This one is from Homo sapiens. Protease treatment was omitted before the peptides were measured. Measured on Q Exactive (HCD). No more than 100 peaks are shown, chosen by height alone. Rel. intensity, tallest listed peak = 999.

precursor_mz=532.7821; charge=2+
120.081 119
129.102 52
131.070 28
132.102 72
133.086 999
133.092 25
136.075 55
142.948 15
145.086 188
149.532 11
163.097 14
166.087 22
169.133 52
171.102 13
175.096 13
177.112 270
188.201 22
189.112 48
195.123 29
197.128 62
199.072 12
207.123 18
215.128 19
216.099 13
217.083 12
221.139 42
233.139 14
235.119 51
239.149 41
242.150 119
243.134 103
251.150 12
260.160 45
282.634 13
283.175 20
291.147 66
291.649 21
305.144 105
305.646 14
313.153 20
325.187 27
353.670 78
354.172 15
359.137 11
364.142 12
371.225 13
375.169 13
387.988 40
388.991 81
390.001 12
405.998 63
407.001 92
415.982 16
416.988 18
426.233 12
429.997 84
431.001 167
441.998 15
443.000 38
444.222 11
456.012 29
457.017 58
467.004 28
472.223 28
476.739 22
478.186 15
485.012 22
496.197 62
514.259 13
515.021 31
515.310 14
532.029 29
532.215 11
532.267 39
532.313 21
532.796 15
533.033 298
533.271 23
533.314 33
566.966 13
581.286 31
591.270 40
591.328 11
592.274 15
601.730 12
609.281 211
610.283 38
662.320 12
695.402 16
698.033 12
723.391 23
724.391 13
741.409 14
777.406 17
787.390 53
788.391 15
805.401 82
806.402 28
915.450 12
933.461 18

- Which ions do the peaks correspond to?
  y1 at 132.10, y2 at 260.16, b2 at 235.12, b4 at 496.20, b5 at 609.28, b5^2 at 305.14, b6^2 at 353.67, b7 at 805.40, b8 at 933.46, y2-H2O at 242.15, y2-NH3 at 243.13, b3-H2O at 364.14, b4-H2O at 478.19, b5-H2O at 591.27, b7-H2O at 787.39, b8-H2O at 915.45, a2 at 207.12, a5 at 581.29, a7 at 777.41, int. NLP at 325.19, int. PM[Oxidation]N at 359.14, int. M[Oxidation]NL at 375.17, int. PM[Oxidation]NL at 472.22, b5^2+i at 305.65, b6^2+i at 354.17, b5-H2O+i at 592.27, b5+i at 610.28, b7-H2O+i at 788.39, b7+i at 806.40

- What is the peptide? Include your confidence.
  HPM[Oxidation]NLPVQL
Certainty: near certain

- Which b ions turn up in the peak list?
  b2, b4, b5, b6, b7 and b8.

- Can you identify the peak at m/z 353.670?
  m/z 353.670 is due to b6^2, that is, the first 6 residues (HPMNLP), charge 2+.

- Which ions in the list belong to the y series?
  y1 and y2.